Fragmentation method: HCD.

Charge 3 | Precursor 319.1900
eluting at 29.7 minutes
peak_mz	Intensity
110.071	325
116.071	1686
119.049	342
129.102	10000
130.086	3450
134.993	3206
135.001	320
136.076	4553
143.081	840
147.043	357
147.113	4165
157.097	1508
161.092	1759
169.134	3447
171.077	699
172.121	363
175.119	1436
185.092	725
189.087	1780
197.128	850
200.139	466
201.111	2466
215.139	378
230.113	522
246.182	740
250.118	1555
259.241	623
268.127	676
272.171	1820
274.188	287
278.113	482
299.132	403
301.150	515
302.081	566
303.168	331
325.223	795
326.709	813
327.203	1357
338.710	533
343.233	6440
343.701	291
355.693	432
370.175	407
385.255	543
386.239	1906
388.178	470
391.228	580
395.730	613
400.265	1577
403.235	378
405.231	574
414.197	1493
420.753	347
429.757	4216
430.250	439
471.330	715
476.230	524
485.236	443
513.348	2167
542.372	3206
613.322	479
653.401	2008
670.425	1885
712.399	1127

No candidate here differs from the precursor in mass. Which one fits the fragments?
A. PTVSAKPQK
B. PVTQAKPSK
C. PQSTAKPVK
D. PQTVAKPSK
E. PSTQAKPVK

E, peptide PSTQAKPVK. Matched ions (b and y): 3 for A, 4 for B, 12 for C, 3 for D and 15 for E.

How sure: firm
Fragment annotation: {"y(1)-H2O": 129.102, "y(3)": 343.233, "y(8)(2+)": 429.757, "y(1)": 147.113, "y(1)-NH3": 130.086, "int PV-CO": 169.134, "y(5)": 542.372, "y(6)-NH3": 653.401, "y(7)(2+)": 386.239, "y(6)": 670.425, "int ST": 189.087, "int ST-CO": 161.092, "a(2)": 157.097, "b(4)": 414.197, "y(6)-NH3(2+)": 327.203, "int PV": 197.128, "y(3)-H2O": 325.223, "y(2)": 246.182, "b(2)": 185.092, "y(4)": 471.330, "int ST-H2O": 171.077, "b(3)-H2O": 268.127, "b(8)(2+)": 405.231, "int TQ": 230.113, "int TQA": 301.150, "b(6)": 613.322, "int AK": 200.139, "b(5)": 485.236, "b(7)(2+)": 355.693, "y(3)(2+)": 172.121, "y(8)-H2O(2+)": 420.753}